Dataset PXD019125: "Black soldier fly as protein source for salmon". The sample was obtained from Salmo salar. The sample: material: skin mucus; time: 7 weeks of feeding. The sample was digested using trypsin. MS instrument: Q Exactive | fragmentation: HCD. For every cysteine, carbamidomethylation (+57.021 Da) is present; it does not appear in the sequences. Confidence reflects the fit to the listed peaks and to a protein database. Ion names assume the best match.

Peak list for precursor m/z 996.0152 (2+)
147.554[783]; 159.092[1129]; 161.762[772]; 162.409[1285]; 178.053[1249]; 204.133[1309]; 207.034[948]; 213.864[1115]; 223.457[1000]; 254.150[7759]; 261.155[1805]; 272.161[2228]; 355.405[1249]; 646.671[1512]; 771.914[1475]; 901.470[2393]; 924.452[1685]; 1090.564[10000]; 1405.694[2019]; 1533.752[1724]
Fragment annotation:
159.092	imm(W)
204.133	y2
254.150	b3-H2O
261.155	y3
272.161	b3
901.470	b9
1090.564	y11
1533.752	y15
Ranking:
#1 ATVVSEGKEPAGFWSALGGK - probable
Modifications: none; Molecular formula: C90H139N23O28; Precursor error: -0.1 ppm; Intensity explained: 65%; Bonds covered: 5 of 19; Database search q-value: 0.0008; Protein match: Gelsolin (LOC106584171, A0A1S3PAL0)